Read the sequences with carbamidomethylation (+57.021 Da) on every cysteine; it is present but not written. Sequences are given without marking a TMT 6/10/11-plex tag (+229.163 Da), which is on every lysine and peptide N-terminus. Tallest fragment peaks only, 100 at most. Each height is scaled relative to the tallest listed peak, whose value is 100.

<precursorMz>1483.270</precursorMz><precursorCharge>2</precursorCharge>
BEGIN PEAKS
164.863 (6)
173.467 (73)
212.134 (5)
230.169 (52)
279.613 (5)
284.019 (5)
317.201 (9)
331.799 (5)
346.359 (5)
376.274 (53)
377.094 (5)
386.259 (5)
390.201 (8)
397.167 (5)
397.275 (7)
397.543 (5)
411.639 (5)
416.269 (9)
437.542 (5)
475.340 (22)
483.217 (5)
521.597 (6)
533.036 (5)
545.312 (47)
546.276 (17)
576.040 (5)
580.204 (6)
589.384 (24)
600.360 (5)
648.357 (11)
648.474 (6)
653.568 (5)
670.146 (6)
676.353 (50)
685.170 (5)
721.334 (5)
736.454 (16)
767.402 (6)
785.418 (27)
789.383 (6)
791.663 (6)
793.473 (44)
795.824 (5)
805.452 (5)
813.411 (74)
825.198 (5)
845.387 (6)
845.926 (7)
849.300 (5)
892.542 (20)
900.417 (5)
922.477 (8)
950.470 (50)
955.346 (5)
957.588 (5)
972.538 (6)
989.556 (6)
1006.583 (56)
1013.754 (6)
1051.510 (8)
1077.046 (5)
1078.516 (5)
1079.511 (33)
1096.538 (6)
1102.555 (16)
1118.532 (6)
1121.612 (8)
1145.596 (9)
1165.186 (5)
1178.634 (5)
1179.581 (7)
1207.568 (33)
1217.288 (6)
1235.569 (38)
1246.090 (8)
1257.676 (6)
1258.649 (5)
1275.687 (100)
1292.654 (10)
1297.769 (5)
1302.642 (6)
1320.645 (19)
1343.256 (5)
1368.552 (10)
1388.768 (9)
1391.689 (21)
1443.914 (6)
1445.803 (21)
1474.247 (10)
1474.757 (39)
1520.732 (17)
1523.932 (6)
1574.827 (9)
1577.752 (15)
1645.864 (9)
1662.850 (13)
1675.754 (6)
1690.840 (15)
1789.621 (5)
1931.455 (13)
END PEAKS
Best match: SVEMHHEQLAEGLPGDNVGFNVK
Match confidence: 90%
Mods: only the fixed ones
Chemical formula: C124[13C]8H207N33[15N]2O40S
Share of listed intensity explained: 71%
From protein: Elongation factor 1-alpha (CTHT_0012210, G0S136)
Species: Chaetomium thermophilum
Precursor neutral mass: 2964.525 Da
Order taken from the database: none
Marked peaks:
376.27  y1
475.34  y2
589.38  y3
736.45  y4
793.47  y5
892.54  y6
1006.58  y7
1121.61  y8
1178.63  y9
1275.69  y10
1388.77  y11
1445.80  y12
1574.83  y13
1645.86  y14
1145.60  y19++
317.20  b1
416.27  b2
545.31  b3
676.35  b4
813.41  b5
950.47  b6
1079.51  b7
1207.57  b8
1320.65  b9
1391.69  b10
1520.73  b11
1577.75  b12
789.38  b12++
1690.84  b13
845.93  b13++
1246.09  b21++
989.56  y7-NH3
1257.68  y10-H2O
1258.65  y10-NH3
1302.64  b9-H2O
1078.52  b18-NH3++
648.36  a4
785.42  a5
922.48  a6
1051.51  a7
1179.58  a8
1292.65  a9
1662.85  a13
1474.25  parent-H2O++
1474.76  parent-NH3++
483.22  PGDNV internal
230.17  whole tag

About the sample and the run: Source organism: Thermochaetoides thermophila. Sample conditions: strain: CGMCC 3.17990; material: mycelium; medium: CCM medium; time: 3 days growth; temperature: 30, 50 and 55 °C mixed in one TMT set; fraction: 14. Proteins were cut into peptides with trypsin. The instrument was Q Exactive Plus, and the fragmentation method was HCD.